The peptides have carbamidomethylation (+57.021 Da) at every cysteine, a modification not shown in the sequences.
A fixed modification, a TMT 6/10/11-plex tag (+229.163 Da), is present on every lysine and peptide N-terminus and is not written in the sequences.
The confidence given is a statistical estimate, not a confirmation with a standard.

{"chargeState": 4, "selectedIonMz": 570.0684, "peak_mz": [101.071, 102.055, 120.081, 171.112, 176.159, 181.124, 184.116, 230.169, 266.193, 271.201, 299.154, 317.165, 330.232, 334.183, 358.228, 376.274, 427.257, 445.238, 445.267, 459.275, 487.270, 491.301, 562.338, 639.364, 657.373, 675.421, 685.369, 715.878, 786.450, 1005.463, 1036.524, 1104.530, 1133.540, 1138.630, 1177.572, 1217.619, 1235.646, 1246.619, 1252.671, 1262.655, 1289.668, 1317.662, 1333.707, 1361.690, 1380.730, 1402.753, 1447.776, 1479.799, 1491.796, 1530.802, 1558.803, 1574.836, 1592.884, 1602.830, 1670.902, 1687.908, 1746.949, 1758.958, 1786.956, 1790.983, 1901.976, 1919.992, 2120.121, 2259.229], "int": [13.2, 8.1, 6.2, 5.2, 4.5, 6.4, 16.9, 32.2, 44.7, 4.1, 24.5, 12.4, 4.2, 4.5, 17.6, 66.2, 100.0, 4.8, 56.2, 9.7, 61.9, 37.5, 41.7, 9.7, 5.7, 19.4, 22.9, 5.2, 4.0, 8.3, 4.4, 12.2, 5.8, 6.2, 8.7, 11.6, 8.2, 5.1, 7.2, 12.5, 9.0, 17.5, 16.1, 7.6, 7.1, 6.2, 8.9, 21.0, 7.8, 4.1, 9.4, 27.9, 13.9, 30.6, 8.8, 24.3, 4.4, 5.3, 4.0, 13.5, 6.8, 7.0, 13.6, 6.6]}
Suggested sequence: unidentified

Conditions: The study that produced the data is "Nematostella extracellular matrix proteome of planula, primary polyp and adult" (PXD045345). The sample was obtained from Nematostella vectensis. The sample: material: decellularized mesoglea (extracellular matrix). Protease used: trypsin. The spectra were recorded on Q Exactive.